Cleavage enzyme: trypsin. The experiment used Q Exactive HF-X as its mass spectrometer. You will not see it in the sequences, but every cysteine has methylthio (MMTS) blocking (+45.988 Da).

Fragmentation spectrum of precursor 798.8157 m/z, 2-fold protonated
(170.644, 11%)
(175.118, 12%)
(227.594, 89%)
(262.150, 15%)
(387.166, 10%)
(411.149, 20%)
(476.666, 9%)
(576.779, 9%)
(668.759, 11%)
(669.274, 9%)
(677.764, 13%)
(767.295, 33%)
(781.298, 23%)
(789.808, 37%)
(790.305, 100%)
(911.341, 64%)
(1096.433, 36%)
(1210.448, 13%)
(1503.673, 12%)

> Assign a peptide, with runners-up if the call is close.
1. GGQGSNGQGSGGNQCSR [very high]

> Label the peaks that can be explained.
- y1, 175.118
- y2, 262.150
- b5, 387.166
- y3, 411.149
- y14-H2O 2+, 668.759
- y14 2+, 677.764
- y7, 767.295
- precursor-H2O 2+, 789.808
- precursor-NH3 2+, 790.305
- y9, 911.341
- y11, 1096.433
- y12, 1210.448

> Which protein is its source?
Insulin receptor substrate 4 (IRS4, O14654), residues 531 to 547.

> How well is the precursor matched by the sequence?
From the calculated m/z, 798.8155, an error of +0.2 ppm follows.

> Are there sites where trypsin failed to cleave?
Missed cleavages: none.

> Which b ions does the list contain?
b5.